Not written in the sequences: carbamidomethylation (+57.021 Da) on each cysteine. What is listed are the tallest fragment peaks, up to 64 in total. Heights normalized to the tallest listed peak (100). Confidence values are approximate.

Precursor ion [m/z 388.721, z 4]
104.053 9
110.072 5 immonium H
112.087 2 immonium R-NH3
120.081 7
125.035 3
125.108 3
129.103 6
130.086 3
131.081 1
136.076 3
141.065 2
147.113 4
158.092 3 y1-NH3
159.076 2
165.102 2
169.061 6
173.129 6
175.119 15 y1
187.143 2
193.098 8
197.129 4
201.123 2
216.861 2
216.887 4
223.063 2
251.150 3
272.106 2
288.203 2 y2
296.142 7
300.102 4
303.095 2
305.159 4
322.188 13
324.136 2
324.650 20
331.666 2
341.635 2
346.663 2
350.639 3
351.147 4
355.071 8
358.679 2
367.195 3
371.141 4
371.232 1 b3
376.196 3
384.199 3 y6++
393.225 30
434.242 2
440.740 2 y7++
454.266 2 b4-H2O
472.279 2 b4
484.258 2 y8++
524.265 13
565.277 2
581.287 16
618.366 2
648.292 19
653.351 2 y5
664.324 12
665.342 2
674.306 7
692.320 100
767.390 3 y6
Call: KLETLSLNNNHLR
Confidence: probable
Calculated mass: 1550.8529 Da; Share of listed intensity explained: 11%; Bond coverage: 8 of 12; Protein match: Leucine-rich repeat-containing protein 57 (LRRC57, Q8N9N7); Protein positions: 86-98; Order not shown by the fragments: K1-E3, N9-H11

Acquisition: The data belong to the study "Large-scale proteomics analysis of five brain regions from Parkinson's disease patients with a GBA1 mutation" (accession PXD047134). The biological source of the sample is Homo sapiens. Proteins were proteolysed with trypsin. Instrument: Q Exactive HF; fragmentation: HCD.